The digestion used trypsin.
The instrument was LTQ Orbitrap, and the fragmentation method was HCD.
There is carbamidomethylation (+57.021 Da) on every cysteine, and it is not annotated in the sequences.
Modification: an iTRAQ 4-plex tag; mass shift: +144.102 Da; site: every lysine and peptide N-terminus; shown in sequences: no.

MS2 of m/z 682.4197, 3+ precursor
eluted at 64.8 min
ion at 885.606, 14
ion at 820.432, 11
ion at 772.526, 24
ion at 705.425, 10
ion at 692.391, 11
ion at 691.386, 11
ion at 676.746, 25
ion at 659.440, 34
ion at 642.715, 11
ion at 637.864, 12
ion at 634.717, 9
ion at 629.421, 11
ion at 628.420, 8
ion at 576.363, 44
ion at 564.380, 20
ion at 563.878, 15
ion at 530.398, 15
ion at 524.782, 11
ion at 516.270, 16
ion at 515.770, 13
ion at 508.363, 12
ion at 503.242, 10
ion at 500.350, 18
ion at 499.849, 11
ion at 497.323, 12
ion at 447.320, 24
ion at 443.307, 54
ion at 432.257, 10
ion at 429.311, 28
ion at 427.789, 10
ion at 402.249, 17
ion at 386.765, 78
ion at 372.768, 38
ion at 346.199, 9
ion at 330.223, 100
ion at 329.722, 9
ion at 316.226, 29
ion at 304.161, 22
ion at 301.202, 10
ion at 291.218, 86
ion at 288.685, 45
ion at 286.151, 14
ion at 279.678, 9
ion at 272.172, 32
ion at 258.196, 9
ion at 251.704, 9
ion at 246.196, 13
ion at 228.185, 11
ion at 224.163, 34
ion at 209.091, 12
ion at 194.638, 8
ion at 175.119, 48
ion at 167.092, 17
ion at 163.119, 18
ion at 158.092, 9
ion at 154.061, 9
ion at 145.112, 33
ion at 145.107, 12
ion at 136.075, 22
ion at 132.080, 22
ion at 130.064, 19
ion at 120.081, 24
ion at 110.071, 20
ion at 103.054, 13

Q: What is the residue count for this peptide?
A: Number of residues: 13.

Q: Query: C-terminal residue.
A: Residue: lysine (K).

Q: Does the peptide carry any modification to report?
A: No modification to report.

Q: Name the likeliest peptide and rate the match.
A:
#1 LKEILLQVEDERK (confidence 0.99)

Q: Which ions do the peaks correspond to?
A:
  224.163 y2++
  258.196 b1
  279.678 y3-H2O++
  286.151 internal ER
  288.685 y3++
  291.218 y1
  330.223 b3++
  346.199 y4++
  386.765 b4++
  402.249 internal KE
  429.311 y2-H2O
  443.307 b5++
  447.320 y2
  499.849 b6++
  515.770 y7-NH3++
  516.270 y7-NH3++ iso1
  530.398 b2
  563.878 b7++
  564.380 b7++ iso1
  576.363 y3
  628.420 internal KEIL
  659.440 b3
  676.746 precursor-NH3+++
  691.386 y4
  772.526 b4
  820.432 y5
  885.606 b5

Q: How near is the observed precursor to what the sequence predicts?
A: We calculate m/z 682.4159, so the error is +5.6 ppm.

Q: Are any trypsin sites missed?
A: 2, after K2 and R12.

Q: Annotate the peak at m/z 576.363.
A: m/z 576.363 is y3: the last 3 residues (ERK), charge 1+.

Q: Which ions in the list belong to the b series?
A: b1, b2, b3, b4, b5, b6 and b7.